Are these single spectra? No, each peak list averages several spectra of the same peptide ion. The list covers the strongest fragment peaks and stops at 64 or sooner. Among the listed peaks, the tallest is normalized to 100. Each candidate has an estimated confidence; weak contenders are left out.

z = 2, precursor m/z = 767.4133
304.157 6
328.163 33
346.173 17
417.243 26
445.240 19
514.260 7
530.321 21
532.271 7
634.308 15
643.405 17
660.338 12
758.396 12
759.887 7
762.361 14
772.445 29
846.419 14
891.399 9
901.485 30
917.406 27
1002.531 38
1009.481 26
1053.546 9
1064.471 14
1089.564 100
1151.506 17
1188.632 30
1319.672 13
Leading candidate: LTMVSTEEILLER - 99%
Mods: none
Monoisotopic mass: 1532.8120 Da
Intensity explained: 77%
Bonds covered: 10 of 12
Order not fixed by the main ion series: L1-T2, E12-R13
Assigned peaks: {"y2": 304.157, "b3-H2O": 328.163, "b3": 346.173, "y3": 417.243, "b4": 445.240, "b5-H2O": 514.260, "y4": 530.321, "b5": 532.271, "y5": 643.405, "y11²⁺": 660.338, "parent-H2O²⁺": 758.396, "b7": 762.361, "y6": 772.445, "b8": 891.399, "y7": 901.485, "y8": 1002.531, "y9": 1089.564, "y10": 1188.632, "y11": 1319.672}

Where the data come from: The sample was sourced from Zea mays. Dissociation method: CID.